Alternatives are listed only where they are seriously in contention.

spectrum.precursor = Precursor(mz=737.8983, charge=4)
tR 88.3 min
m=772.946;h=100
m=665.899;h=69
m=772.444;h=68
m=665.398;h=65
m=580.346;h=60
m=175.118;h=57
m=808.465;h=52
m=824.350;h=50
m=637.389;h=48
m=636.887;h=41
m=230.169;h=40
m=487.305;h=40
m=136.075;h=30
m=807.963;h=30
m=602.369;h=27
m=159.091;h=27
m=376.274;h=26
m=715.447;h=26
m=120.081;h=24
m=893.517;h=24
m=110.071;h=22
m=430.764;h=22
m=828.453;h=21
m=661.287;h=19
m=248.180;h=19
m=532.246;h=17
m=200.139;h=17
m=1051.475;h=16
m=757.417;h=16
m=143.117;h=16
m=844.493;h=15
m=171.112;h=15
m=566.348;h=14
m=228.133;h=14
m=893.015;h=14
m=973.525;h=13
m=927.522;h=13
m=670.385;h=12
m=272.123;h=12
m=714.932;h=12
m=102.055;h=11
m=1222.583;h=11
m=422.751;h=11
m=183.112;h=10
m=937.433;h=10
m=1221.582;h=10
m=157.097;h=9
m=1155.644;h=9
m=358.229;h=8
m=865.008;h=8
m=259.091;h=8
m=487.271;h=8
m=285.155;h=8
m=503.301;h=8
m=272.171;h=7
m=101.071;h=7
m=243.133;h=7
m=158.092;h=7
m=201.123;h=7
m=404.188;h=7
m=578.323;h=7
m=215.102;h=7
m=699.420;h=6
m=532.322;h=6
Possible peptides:
* [TMT6plex]-K[TMT6plex]GSELWLGVDALGLNIYEQNDR (0.99)
Modified residues: a TMT 6/10/11-plex tag on the N-terminus and a TMT 6/10/11-plex tag on K1 | Molecular formula: C126[13C]8H212N32[15N]2O40 | Calculated monoisotopic mass: 2947.5809 Da | Bond coverage: 17 of 21 | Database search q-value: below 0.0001 | Source protein: Moesin (Msn, P26041) | Position in protein: 212-233 | Taxon: Mus musculus | Stretches of unproven order: K1-E4, N20-D21
Fragment annotation:
m=772.946;h=100 b(10)++ iso1
m=665.899;h=69 b(8)++ iso1
m=772.444;h=68 b(10)++
m=665.398;h=65 b(8)++
m=580.346;h=60 b(6)++
m=175.118;h=57 y(1)+
m=808.465;h=52 b(11)++ iso1
m=824.350;h=50 y(6)+
m=637.389;h=48 b(7)++ iso1
m=636.887;h=41 b(7)++
m=230.169;h=40 intact tag
m=487.305;h=40 b(5)++
m=136.075;h=30 Y immonium
m=807.963;h=30 b(11)++
m=602.369;h=27 ?
m=159.091;h=27 W immonium
m=376.274;h=26 ?
m=715.447;h=26 ?
m=120.081;h=24 ?
m=893.517;h=24 b(13)++ iso1
m=110.071;h=22 ?
m=430.764;h=22 b(4)++
m=828.453;h=21 ?
m=661.287;h=19 y(5)+
m=248.180;h=19 ?
m=532.246;h=17 y(4)+
m=200.139;h=17 LN-CO internal
m=1051.475;h=16 y(8)+
m=757.417;h=16 ?
m=143.117;h=16 LG-CO internal
m=844.493;h=15 ?
m=171.112;h=15 LG internal
m=566.348;h=14 ?
m=228.133;h=14 LN internal
m=893.015;h=14 b(13)++
m=973.525;h=13 ?
m=927.522;h=13 ?
m=670.385;h=12 ?
m=272.123;h=12 GVD internal
m=714.932;h=12 b(9)++
m=102.055;h=11 E immonium
m=1222.583;h=11 y(10)+ iso1
m=422.751;h=11 ?
m=183.112;h=10 ?
m=937.433;h=10 y(7)+
m=1221.582;h=10 y(10)+
m=157.097;h=9 GV internal
m=1155.644;h=9 ?
m=358.229;h=8 ?
m=865.008;h=8 ?
m=259.091;h=8 ?
m=487.271;h=8 ?
m=285.155;h=8 GLN internal
m=503.301;h=8 ?
m=272.171;h=7 ?
m=101.071;h=7 Q immonium
m=243.133;h=7 EL internal
m=158.092;h=7 y(1)-NH3+
m=201.123;h=7 ?
m=404.188;h=7 y(3)+
m=578.323;h=7 ?
m=215.102;h=7 VD internal
m=699.420;h=6 ?
m=532.322;h=6 ?

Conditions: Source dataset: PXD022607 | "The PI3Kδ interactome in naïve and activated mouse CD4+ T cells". Sample from Mus musculus. Conditions of this sample: material: CD4+ T cell blasts; extract: streptavidin affinity purification; mixed: p110δ-AviTag vs control pull-down, unstimulated vs TCR-stimulated. The protease here was trypsin. Instrument: Q Exactive Plus (fragmentation by HCD).